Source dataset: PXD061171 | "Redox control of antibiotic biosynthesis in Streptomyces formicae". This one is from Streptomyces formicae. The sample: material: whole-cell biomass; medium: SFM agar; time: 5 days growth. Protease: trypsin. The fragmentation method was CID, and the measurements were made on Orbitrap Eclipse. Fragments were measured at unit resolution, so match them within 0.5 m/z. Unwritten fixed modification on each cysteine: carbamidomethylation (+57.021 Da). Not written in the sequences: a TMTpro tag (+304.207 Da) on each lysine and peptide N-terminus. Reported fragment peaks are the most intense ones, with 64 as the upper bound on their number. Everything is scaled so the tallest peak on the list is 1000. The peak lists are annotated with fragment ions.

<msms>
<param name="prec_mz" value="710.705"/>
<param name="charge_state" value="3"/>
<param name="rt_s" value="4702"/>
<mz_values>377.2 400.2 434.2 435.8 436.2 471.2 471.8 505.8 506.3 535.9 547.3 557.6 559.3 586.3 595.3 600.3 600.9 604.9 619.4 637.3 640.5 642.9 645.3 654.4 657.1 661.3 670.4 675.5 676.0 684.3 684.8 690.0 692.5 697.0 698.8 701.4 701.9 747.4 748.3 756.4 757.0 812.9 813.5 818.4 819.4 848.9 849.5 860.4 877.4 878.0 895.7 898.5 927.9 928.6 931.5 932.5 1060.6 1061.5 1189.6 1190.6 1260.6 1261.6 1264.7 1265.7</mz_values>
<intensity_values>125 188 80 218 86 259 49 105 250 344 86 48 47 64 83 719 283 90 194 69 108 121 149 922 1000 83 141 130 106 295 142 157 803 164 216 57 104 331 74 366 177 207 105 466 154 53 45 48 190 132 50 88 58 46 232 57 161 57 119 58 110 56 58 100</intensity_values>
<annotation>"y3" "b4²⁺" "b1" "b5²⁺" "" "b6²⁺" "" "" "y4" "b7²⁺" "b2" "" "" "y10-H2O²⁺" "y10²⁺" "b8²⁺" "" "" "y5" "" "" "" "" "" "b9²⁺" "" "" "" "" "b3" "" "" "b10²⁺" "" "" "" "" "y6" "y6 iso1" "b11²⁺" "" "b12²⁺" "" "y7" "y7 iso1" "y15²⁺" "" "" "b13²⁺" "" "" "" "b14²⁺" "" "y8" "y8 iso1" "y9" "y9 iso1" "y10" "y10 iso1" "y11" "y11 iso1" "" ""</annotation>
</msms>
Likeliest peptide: ELHDAAEELAQLETTR
How sure: firm, 99%
Calculated monoisotopic mass: 2129.0925 Da
Cleavages seen: 14 of 15
Taxon: Streptomyces formicae
Precursor neutral mass: 2129.093 Da
Order taken from the database: T15-R16